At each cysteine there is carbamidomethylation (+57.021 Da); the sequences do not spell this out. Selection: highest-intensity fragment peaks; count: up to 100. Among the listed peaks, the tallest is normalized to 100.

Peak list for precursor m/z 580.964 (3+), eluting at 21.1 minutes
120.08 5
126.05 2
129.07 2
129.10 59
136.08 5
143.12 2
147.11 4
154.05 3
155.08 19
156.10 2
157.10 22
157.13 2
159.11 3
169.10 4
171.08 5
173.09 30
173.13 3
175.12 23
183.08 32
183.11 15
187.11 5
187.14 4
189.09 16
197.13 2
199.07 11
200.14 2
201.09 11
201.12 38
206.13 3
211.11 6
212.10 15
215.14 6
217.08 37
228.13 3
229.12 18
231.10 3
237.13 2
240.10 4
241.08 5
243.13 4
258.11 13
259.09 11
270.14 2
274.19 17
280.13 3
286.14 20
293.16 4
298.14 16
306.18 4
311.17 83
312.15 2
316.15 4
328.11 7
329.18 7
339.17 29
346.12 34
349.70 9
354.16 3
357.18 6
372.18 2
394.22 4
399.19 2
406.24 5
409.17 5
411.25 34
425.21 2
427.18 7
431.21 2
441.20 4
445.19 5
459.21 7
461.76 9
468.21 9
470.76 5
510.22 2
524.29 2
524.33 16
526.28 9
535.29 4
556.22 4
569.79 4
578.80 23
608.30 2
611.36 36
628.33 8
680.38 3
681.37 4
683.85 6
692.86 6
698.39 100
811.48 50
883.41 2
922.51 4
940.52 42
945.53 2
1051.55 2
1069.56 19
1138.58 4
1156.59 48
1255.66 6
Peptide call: EAGVEVSEELSSIHVR
Confidence: almost certain
Molecular formula: C73H121N21O28; Source protein: UDP-N-acetylglucosamine 1-carboxyvinyltransferase (murA, A3DIN6); Taxon: Acetivibrio thermocellus; Precursor neutral mass: 1739.870 Da; Order not shown by the fragments: E1-A2
Matched peaks: 175.12 is y1 | 274.19 is y2 | 411.25 is y3 | 206.13 is y3(2+) | 524.33 is y4 | 611.36 is y5 | 306.18 is y5(2+) | 698.39 is y6 | 349.70 is y6(2+) | 811.48 is y7 | 406.24 is y7(2+) | 940.52 is y8 | 470.76 is y8(2+) | 1069.56 is y9 | 535.29 is y9(2+) | 1156.59 is y10 | 578.80 is y10(2+) | 1255.66 is y11 | 628.33 is y11(2+) | 692.86 is y12(2+) | 201.09 is b2 | 258.11 is b3 | 357.18 is b4 | 394.22 is y3-NH3 | 680.38 is y6-H2O | 681.37 is y6-NH3 | 922.51 is y8-H2O | 461.76 is y8-H2O(2+) | 1051.55 is y9-H2O | 526.28 is y9-H2O(2+) | 1138.58 is y10-H2O | 569.79 is y10-H2O(2+) | 683.85 is y12-H2O(2+) | 183.08 is b2-H2O | 240.10 is b3-H2O | 339.17 is b4-H2O | 468.21 is b5-H2O | 173.09 is a2 | 329.18 is a4 | 129.07 is internal AG | 129.10 is internal GV-CO | 157.10 is internal GV | 159.11 is internal VS-CO | 169.10 is internal VS-H2O | 173.13 is internal LS-CO | 183.11 is internal LS-H2O | 187.11 is internal VS | 189.09 is internal SE-CO | 199.07 is internal SE-H2O | 201.12 is internal LS | 211.11 is internal VE-H2O | 215.14 is internal EL-CO | 217.08 is internal SE | 228.13 is internal AGV | 229.12 is internal VE | 231.10 is internal EE-CO | 237.13 is internal HV | 241.08 is internal EE-H2O | 243.13 is internal EL | 259.09 is internal EE | 286.14 is internal GVE | 298.14 is internal EVS-H2O | 316.15 is internal EVS | 328.11 is internal SEE-H2O | 346.12 is internal SEE | 354.16 is internal EEL-H2O | 372.18 is internal EEL | 425.21 is internal SSIH | 445.19 is internal EVSE | 459.21 is internal SEEL

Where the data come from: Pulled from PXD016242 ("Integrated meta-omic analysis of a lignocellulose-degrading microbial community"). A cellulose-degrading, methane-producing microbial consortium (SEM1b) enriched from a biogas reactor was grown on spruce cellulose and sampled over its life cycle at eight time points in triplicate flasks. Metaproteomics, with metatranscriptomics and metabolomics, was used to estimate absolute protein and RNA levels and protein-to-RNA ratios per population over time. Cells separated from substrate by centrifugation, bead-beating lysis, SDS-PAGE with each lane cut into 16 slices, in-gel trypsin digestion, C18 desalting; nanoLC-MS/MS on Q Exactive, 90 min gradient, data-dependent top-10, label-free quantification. Conditions of this sample: organism: SEM1b microbial consortium (Ruminiclostridium thermocellum, Coprothermobacter proteolyticus, Methanothermobacter thermautotrophicus and others); material: cells from culture; medium: spruce cellulose medium; time: 18 h. Peptides were generated by digestion with trypsin. MS2 spectra: HCD, acquired on Q Exactive.